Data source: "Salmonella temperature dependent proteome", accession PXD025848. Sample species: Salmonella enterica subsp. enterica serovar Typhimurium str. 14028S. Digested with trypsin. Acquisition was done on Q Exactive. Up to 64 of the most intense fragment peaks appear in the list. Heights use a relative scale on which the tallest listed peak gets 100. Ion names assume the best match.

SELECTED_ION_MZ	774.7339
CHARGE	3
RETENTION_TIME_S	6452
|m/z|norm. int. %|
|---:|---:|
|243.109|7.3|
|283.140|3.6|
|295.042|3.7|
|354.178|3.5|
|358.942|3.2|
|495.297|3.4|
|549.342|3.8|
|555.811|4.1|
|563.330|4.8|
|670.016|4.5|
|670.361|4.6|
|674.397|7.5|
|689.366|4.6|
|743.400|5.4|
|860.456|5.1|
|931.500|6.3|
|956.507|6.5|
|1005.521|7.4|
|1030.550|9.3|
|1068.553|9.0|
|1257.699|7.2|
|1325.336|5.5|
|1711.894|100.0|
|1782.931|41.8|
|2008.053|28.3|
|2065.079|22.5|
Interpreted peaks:
674.40 y6+
860.46 y8+
931.50 y9+
1030.55 y10+
1257.70 y13+
743.40 y15++
1711.89 y17+
1782.93 y18+
2008.05 y21+
670.02 y21+++
2065.08 y22+
1068.55 y23++
563.33 y11-H2O++
283.14 internal AGPG
Interpretation: WAGPGAAPEDIGGIVAADLRNSGK (probable)
PTMs: none
Chemical formula: C101H160N30O33
Explained intensity: 82%
Bonds covered: 11 of 23
Stretches of unproven order: P4-A6, P8-E9, D10-I11, G12-I14, A17-D18, L19-K24